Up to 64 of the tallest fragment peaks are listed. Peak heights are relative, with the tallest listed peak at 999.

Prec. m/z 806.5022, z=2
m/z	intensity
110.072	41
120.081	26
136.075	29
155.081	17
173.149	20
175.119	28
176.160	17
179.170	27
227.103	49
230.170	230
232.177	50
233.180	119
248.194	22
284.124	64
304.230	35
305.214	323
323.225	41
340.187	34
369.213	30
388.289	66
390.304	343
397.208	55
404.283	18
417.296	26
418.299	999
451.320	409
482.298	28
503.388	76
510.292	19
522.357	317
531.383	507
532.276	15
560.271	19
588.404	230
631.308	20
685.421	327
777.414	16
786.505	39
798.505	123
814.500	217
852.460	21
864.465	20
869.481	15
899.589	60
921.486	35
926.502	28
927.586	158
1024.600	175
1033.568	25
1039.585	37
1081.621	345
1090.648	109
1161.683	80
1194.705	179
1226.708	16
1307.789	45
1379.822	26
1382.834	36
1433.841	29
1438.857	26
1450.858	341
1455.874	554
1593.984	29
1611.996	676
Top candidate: (tmtpro)-LIGPEIYAK(tmtpro)
Certainty: 99%
Modifications: a TMTpro tag on the N-terminus and a TMTpro tag on K9; Elemental formula: C64[13C]14H128N12[15N]4O19; Explained intensity: 73%; Backbone bonds with an ion: 7 of 8; Source protein: Glycogen debranching enzyme (AGL, A0A9F2NVA4); Protein's organism: Python bivittatus
Peak annotations:
* 418.299 = b1
* 1611.996 = parent
* 531.383 = b2
* 451.320 = y1
* 1081.621 = y7
* 390.304 = a1
* 685.421 = y3
* 305.214 = intact tag
* 522.357 = y2
* 588.404 = b3
* 814.500 = b5
* 1194.705 = y8
* 1024.600 = y6
* 927.586 = b6
* 798.505 = y4
* 1090.648 = b7
* 1161.683 = b8
* 503.388 = a2
* 284.124 = GPE internal
* 899.589 = a6
* 397.208 = IGPE internal
* 227.103 = PE internal
* 786.505 = a5
* 340.187 = PEI internal
* 136.075 = Imm-Y
* 155.081 = GP internal

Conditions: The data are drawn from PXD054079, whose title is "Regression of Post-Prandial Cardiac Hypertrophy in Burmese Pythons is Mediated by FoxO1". The sample originates from Python bivittatus. Recorded for this sample: material: heart ventricle tissue; mixed: pooled feeding timepoints (TMT multiplex). The proteins underwent trypsin digestion. Source instrument: Q Exactive HF-X. Charge deconvolution was applied to those fragments whose charge was readable.